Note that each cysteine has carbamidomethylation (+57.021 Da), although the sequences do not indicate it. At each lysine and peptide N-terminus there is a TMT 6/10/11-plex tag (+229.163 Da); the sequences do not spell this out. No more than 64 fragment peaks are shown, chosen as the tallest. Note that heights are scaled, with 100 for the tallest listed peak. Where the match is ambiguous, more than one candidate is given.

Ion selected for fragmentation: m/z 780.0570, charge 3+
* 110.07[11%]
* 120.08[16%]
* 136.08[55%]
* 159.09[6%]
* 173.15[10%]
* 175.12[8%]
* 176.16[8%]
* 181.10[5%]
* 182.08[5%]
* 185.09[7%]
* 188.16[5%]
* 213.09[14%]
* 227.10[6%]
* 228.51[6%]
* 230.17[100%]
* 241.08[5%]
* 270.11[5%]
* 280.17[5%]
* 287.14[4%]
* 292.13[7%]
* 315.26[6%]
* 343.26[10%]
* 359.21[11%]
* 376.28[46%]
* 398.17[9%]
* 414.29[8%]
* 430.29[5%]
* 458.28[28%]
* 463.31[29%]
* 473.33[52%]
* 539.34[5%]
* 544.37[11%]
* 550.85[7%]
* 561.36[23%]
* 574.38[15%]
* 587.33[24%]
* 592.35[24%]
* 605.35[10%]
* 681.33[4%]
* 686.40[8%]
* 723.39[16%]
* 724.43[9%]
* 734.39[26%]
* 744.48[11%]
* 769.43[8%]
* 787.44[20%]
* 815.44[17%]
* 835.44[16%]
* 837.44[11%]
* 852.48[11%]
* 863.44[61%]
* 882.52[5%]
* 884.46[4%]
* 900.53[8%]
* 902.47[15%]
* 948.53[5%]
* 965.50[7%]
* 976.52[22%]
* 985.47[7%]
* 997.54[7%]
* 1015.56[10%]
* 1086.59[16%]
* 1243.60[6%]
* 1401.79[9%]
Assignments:
mz,ion
376.28,y1
463.31,y2
592.35,y3
723.39,y4
837.44,y5
965.50,y6
359.21,b1
458.28,b2
605.35,b3
734.39,b4
863.44,b5
976.52,b6
430.29,a2
835.44,a5
948.53,a6
270.11,int(PDG)
398.17,int(PDGQ)
120.08,immonium F
230.17,intact tag
Best hit: EVFEELPDGQQNMESK, probability 99%
Modified residues: only the fixed ones; Elemental formula: C95[13C]8H162N22[15N]2O35S; Calculated mass: 2337.1564 Da; Share of listed intensity explained: 47%; Backbone bonds with an ion: 12 of 15; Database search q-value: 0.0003; Protein: 27S pre-rRNA (guanosine(2922)-2'-O)-methyltransferase (SPB1, P25582); Protein's organism: Saccharomyces cerevisiae

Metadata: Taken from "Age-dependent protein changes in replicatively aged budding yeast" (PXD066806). The sample was obtained from Saccharomyces cerevisiae. Sample details: strain: BY4743 (diploid); material: isolated nuclei. Proteolysis: trypsin. Acquired on Q Exactive.